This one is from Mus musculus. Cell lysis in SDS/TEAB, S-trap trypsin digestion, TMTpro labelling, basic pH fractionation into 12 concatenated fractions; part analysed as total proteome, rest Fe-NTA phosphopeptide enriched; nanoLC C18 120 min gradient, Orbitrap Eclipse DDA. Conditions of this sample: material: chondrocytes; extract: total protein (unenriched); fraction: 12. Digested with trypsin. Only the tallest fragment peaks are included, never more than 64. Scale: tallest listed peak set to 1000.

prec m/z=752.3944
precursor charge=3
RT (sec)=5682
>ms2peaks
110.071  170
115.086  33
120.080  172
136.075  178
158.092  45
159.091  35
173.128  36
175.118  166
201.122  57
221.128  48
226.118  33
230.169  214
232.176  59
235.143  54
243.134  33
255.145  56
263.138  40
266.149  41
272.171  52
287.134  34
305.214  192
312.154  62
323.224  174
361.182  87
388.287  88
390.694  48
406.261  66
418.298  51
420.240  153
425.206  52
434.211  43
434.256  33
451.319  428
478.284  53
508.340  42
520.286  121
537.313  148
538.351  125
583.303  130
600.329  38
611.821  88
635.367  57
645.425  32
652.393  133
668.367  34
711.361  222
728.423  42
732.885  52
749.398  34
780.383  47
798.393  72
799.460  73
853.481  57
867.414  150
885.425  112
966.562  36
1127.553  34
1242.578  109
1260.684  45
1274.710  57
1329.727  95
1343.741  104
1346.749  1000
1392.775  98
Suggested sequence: (+304.21)-DYQSSLEDLTFNSK(+304.21)
Estimated probability: 0.99
Modifications: a TMTpro tag on the N-terminus and a TMTpro tag on K14; Calculated monoisotopic mass: 2254.1614 Da; Error: -0.0 ppm; Intensity explained: 37%; Cleavages seen: 11 of 13; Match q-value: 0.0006; Protein: Pre-mRNA cleavage complex 2 protein Pcf11 (Pcf11, G3X9Z4); Protein's organism: Mus musculus; Residues whose order the peaks leave open: L6-E7, L9-T10
Labelled peaks: 451.319 (y1), 711.361 (b3), 305.214 (tag ion), 136.075 (Imm-Y), 120.080 (Imm-F), 420.240 (b1), 867.414 (b5-H2O), 652.393 (y3), 583.303 (b2), 538.351 (y2), 885.425 (b5), 1242.578 (b8), 799.460 (y4), 798.393 (b4), 635.367 (y3-NH3), 780.383 (b4-H2O), 1127.553 (b7)